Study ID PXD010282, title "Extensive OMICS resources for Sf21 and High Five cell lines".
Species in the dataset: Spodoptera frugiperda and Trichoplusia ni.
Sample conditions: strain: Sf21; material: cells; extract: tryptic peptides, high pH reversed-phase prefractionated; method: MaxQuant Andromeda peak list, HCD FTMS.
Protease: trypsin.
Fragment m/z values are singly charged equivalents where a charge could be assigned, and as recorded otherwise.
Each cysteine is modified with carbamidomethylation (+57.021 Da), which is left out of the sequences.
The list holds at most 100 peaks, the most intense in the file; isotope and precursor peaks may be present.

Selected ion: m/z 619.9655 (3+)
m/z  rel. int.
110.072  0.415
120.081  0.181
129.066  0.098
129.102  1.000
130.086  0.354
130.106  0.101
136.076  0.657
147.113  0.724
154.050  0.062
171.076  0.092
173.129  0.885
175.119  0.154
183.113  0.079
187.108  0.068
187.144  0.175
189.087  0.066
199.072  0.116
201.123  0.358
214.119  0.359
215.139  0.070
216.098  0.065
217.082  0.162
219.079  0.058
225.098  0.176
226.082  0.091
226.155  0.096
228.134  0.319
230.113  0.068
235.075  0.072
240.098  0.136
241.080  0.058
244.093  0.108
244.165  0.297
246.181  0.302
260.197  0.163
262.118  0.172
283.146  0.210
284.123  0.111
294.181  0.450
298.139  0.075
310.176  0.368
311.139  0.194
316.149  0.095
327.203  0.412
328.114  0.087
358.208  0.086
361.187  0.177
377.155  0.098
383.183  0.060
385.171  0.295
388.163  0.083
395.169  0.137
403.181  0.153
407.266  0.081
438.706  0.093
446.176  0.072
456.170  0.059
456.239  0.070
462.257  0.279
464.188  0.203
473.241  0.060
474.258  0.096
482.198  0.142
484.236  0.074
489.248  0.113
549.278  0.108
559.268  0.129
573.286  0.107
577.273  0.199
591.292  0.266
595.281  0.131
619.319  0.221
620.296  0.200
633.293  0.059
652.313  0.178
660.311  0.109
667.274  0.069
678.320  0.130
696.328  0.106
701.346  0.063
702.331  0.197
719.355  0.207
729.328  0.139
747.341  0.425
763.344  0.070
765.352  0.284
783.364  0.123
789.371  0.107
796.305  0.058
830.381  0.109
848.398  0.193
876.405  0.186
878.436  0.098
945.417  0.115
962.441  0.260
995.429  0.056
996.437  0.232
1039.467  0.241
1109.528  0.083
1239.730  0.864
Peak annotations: 147.11 -> y1; 246.18 -> y2; 462.26 -> y4; 591.29 -> y5; 719.36 -> y6; 848.40 -> y7; 962.44 -> y8; 395.17 -> b3; 482.20 -> b4; 595.28 -> b5; 696.33 -> b6; 783.36 -> b7; 129.10 -> y1-H2O; 130.09 -> y1-NH3; 573.29 -> y5-H2O; 701.35 -> y6-H2O; 702.33 -> y6-NH3; 830.38 -> y7-H2O; 945.42 -> y8-NH3; 240.10 -> b2-H2O; 241.08 -> b2-NH3; 377.16 -> b3-H2O; 464.19 -> b4-H2O; 577.27 -> b5-H2O; 678.32 -> b6-H2O; 765.35 -> b7-H2O; 383.18 -> b7-H2O 2+; 878.44 -> b8-H2O; 230.11 -> a2; 298.14 -> int SEV-H2O; 316.15 -> int SEV; 110.07 -> imm H; 130.11 -> y1-H2O isotope
Proposed sequence: EQHSLTSLNEQESEVK
Confidence: 99%
Modified residues: none
Formula: C76H124N22O32
Error: -0.3 ppm
Intensity explained: 36%
Bonds covered: 12 of 15
Precursor neutral mass: 1856.875 Da
Order taken from the database: E1-H3, S13-E14